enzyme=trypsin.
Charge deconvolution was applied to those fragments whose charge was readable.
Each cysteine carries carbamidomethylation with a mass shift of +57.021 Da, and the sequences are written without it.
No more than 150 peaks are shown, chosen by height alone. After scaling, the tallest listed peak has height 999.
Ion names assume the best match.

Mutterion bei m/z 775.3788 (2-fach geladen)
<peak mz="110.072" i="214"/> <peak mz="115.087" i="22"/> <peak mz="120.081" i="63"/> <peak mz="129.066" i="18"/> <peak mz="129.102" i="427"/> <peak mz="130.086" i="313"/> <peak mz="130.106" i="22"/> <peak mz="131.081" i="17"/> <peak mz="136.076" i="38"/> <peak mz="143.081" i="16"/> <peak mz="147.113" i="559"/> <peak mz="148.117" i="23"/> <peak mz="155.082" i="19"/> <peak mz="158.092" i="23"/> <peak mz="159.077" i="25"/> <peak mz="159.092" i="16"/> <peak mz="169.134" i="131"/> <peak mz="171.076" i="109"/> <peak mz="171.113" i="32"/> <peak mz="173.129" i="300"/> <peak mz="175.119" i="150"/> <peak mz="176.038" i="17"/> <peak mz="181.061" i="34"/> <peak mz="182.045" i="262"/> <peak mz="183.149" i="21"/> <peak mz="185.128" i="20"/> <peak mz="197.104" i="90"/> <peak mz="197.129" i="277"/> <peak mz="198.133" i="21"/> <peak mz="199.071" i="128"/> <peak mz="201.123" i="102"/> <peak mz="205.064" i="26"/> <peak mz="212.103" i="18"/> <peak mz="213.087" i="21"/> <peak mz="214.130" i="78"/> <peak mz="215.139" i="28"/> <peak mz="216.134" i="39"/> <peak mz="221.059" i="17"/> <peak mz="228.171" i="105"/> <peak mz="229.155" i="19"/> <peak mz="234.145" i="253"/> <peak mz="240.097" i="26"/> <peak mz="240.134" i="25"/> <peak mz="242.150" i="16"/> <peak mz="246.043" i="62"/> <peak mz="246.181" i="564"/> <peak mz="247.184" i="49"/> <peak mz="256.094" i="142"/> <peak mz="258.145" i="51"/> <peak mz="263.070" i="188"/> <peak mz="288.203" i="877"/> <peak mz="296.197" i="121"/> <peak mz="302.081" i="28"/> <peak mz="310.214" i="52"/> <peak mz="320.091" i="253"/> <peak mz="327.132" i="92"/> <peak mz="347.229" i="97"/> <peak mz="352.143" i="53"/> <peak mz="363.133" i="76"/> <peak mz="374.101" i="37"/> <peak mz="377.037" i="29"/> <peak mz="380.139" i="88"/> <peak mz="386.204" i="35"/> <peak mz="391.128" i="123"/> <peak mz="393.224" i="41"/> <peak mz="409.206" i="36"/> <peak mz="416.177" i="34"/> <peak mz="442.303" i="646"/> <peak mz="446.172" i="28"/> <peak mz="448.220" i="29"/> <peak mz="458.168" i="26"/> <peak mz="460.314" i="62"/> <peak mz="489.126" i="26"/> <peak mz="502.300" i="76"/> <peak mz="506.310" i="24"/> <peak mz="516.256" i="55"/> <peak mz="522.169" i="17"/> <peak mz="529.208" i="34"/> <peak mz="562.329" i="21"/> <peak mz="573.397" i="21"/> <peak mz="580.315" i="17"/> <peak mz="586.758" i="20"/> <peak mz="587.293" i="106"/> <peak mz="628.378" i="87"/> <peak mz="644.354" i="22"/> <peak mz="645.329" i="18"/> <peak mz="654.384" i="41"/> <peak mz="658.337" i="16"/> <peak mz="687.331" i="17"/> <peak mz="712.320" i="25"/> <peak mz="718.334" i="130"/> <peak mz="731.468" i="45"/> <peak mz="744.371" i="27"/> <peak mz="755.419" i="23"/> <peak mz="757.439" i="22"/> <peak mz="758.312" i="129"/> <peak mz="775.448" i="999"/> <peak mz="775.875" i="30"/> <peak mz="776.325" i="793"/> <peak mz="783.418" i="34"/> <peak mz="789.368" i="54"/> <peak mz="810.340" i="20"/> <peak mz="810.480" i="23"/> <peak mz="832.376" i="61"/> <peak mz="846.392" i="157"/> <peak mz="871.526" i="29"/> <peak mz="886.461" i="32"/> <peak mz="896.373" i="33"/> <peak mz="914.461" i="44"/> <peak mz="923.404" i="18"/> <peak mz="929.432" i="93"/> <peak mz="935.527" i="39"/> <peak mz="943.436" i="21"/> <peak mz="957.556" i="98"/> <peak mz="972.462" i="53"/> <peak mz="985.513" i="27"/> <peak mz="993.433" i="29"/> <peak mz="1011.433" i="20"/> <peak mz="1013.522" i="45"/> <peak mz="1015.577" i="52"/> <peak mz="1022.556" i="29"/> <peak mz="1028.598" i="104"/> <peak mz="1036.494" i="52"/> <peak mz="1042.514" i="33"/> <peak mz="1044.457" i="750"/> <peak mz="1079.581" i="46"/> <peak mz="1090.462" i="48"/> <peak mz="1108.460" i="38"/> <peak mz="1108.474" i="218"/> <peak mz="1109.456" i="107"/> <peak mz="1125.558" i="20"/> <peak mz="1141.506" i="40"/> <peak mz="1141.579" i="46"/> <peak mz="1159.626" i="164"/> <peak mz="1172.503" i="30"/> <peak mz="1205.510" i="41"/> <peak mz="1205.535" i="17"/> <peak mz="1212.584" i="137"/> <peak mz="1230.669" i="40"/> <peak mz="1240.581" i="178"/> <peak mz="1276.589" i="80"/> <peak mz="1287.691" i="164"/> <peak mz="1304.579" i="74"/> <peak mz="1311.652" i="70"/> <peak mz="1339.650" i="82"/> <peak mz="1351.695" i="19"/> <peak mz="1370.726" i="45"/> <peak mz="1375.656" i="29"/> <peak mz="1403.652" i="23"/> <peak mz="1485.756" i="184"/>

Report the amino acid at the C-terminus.
Lysine (K).

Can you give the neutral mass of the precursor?
(m/z − 1.00728) × 2 = 1548.743 Da.

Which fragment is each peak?
147.113,y1 +K
246.181,y2 +V
442.303,y4 +PV
654.384,y6 +PD
810.480,y7 +R
957.556,y8 +F
1028.598,y9 +A
1159.626,y10 +M
580.315,y10²⁺
1230.669,y11 +A
1287.691,y12 +G
644.354,y12²⁺
263.070,b2 +DM[+15.9949]
320.091,b3 +G
391.128,b4 +A
522.169,b5 +M
896.373,b8 +AFR
993.433,b9 +P
1108.460,b10 +D
1205.510,b11 +P
1304.579,b12 +V
1403.652,b13 +V
129.102,y1-H2O
130.086,y1-NH3
228.171,y2-H2O
229.155,y2-NH3
1370.726,y13-CH4SO
199.071,b2-CH4SO
256.094,b3-CH4SO
302.081,b3-H2O
327.132,b4-CH4SO
458.168,b5-CH4SO
529.208,b6-CH4SO
832.376,b8-CH4SO
929.432,b9-CH4SO
1044.457,b10-CH4SO
1141.506,b11-CH4SO
1240.581,b12-CH4SO
1339.650,b13-CH4SO
363.133,a4
1276.589,a12
1375.656,a13
296.197,internal PVV
409.206,internal PDPV
516.256,internal FRPD
120.081,Imm-F
130.106,y1-H2O M+1
148.117,y1 M+1
247.184,y2 M+1

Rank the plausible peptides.
DM[+15.9949]GAMAFRPDPVVK
Certainty: 99%
Other possibilities: n/a

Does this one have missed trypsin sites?
It has none.

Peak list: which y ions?
y1, y2, y4, y6, y7, y8, y9, y10, y11 and y12.